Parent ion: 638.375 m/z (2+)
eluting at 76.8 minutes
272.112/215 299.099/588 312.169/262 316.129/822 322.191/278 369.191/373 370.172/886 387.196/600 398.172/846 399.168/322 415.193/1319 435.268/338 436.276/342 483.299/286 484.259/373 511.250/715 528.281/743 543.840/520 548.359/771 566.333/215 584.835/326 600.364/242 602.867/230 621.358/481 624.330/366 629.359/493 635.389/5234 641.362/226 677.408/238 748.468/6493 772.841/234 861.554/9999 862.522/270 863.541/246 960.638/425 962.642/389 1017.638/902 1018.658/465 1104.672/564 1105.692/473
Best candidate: RLEELITVFR
Confidence: 85%
Modified residues: none | Chemical formula: C58H98N16O16 | Calculated mass: 1274.7347 Da | Matched intensity: 37% | Protein's organism: Bos taurus
Peak annotations: 748.468 -> y6; 635.389 -> y5; 528.281 -> b4; 511.250 -> b4-NH3; 629.359 -> precursor-H2O++; 624.330 -> b5-NH3; 322.191 -> y2; 641.362 -> b5

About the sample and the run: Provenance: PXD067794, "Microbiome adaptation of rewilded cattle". The sample comes from Bos taurus. Sample details: material: feces; setting: rewilded free-ranging herd, forest and coastal foraging; extract: microbial cell protein, in-gel tryptic digest. Digestion protease: trypsin. Instrument: timsTOF Pro.